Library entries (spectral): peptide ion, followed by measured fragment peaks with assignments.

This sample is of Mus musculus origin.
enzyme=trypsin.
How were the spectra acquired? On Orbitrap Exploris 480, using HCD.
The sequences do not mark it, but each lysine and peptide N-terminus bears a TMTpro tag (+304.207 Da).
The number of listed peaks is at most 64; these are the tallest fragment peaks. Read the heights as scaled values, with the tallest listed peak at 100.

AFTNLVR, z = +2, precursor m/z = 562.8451
120.082 70 imm F
123.118 12
136.077 58
149.090 12
149.096 8
156.078 11
158.094 16 y1-NH3
159.093 20
175.120 100 y1
193.110 17
195.089 14
202.109 8
221.105 44
230.172 30
232.179 9
233.182 15
234.180 11
234.186 19
239.116 33
274.189 9 y2
275.127 14
305.216 42 whole tag
324.148 12
340.154 9
357.227 23
376.253 13 b1
386.185 26
388.290 17
390.306 23
392.249 8
404.286 10
406.265 10
417.298 18
418.301 88
425.758 14
451.323 50
468.264 9
480.772 9
481.273 23
484.291 9 y4-NH3
505.335 9
522.271 10
523.325 10 b2
529.310 15
532.345 8
533.329 9
576.388 10
603.379 15
604.383 72
624.373 10 b3
703.361 9
712.442 12
713.447 43
720.385 11
738.417 31 b4
740.440 21
741.443 92
851.504 8 b5
962.549 15
963.549 50
964.552 54
967.561 32
968.560 43
969.565 60
Assignment confidence: confident

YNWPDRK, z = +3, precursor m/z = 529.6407
136.077 46 imm Y
159.093 35 imm W
175.120 23
180.633 6
226.631 8
230.172 6
233.182 12
300.158 6
304.216 14 y2^2
305.215 22 whole tag
312.180 70
343.700 9
388.290 6
401.745 6 y4-NH3^2
429.263 6
440.287 6 a1
446.289 13
451.323 16 y1
452.253 52
468.281 20 b1
551.319 16 y6-H2O^2
577.804 50
582.325 45 b2
587.323 11
590.271 11
590.398 8 y2-NH3
607.426 6 y2
615.318 46
641.344 9
650.387 7
677.870 6
691.320 19
704.378 6
704.877 17
712.891 20
713.390 76
713.889 100
721.426 9
740.412 12 a3
768.406 15 b3
785.424 16
802.481 22 y4-NH3
804.406 10
819.510 6 y4
875.442 24
959.495 6
980.485 6 b5
993.462 17
994.463 25
1194.593 8
1245.613 12
1247.606 21
1262.636 33
1264.631 89
1266.629 93
1270.649 22
1274.657 11
1276.668 13
1278.671 13
1290.633 8
1292.627 14
1293.626 16
1295.628 20
1297.634 8
Assignment confidence: confident

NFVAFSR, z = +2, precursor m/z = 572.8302
120.079 2
120.082 28 imm F
158.094 9 y1-NH3
175.120 32 y1
191.119 2
230.172 6
233.182 4
241.097 3
243.163 3
245.126 12 y2-NH3
247.146 3
257.161 5
262.153 6 y2
305.216 5 whole tag
313.703 5
318.183 4 int(FVA)
333.203 3
349.222 4
361.190 3
376.254 8
392.196 6 y3-NH3
409.222 5 y3
413.253 2
419.260 9 b1
451.324 8
463.233 4 y4-NH3
476.267 3
480.260 7 y4
485.318 4
487.235 2
488.236 2
513.314 24
538.336 5 a2
566.330 28 b2
579.329 4 y5
580.368 3
626.401 2
637.404 6 a3
665.400 17 b3
683.376 6
697.437 3
726.398 7 y6
736.439 18 b4
823.415 2
840.442 3
855.514 3 a5
883.509 3 b5
894.453 2
912.479 4
913.482 4
915.487 3
965.498 4
966.490 14
967.491 14
971.505 4
972.511 4
982.517 27
983.516 69
984.515 100
989.533 22
1011.512 4
1012.510 5
1013.512 6
1014.515 6
Assignment confidence: confident

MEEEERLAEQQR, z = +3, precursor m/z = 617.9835
136.077 5
158.093 6 y1-NH3
175.120 32 y1
230.172 14
233.182 5
251.116 4
269.127 5
286.153 6 y2-NH3
305.216 10 whole tag
380.158 5
388.291 3
406.265 9
431.239 15 y3
436.258 7 b1
450.757 11 y7^2
451.323 9
505.334 6
506.275 4 y8-H2O^2
515.279 31 y8^2
554.772 3 b6^2
560.282 9 y4
565.302 10 b2
576.372 7
579.800 12 y9^2
586.375 7
631.320 21 y5
644.322 9 y10^2
646.833 5 b8^2
694.346 11 b3
711.354 9 b9^2
739.436 4
744.404 23 y6
774.474 4
775.383 5 b10^2
795.394 4 a4
823.390 14 b4
836.890 4
837.389 21
837.889 24
845.402 24
845.902 53
846.011 11
846.402 100
846.509 15
848.516 18
849.018 22
859.901 7
861.402 10
883.481 7 y7-NH3
1012.523 5 y8-NH3
1113.719 3
1141.567 3 y9-NH3
1261.563 6
1270.613 5 y10-NH3
1276.785 3
1347.824 4
1399.654 6 y11-NH3
1529.877 9
1531.879 7
1532.881 8
1537.895 8
1539.905 8
1541.912 13
1543.909 12
Assignment confidence: confident